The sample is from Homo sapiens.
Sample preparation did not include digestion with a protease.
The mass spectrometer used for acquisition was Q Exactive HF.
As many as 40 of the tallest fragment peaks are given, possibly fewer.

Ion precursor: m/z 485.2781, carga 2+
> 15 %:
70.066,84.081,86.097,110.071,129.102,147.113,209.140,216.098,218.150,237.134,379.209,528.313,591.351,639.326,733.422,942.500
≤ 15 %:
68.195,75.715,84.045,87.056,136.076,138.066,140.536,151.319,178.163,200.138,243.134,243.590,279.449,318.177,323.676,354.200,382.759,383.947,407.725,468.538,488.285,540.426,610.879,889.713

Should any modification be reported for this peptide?
No, nothing to report.

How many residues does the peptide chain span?
Peptide length = 9 residues.

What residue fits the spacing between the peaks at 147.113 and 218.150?
For a gap of 71.037, the match is alanine (A), with residue mass 71.037.

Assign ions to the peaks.
P immonium at 70.066, K-17 immonium at 84.081, L/I immonium at 86.097, H immonium at 110.071, y1-18 at 129.102, Y immonium at 136.076, y1 at 147.113, y2-18 at 200.138, a2 at 209.140, y2 at 218.150, b2 at 237.134, b4 at 379.209, y5 at 591.351, b6 at 639.326, y7 at 733.422

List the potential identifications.
HVAAPYIAK (99%)

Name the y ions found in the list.
y1, y2, y5 and y7.

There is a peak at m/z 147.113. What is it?
For m/z 147.113, the assignment is y1: the last residue (K), charge 1+.

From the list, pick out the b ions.
b2, b4 and b6.

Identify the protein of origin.
Activity-dependent neuroprotector homeobox protein (ADNP, Q9H2P0), residues 191 to 199.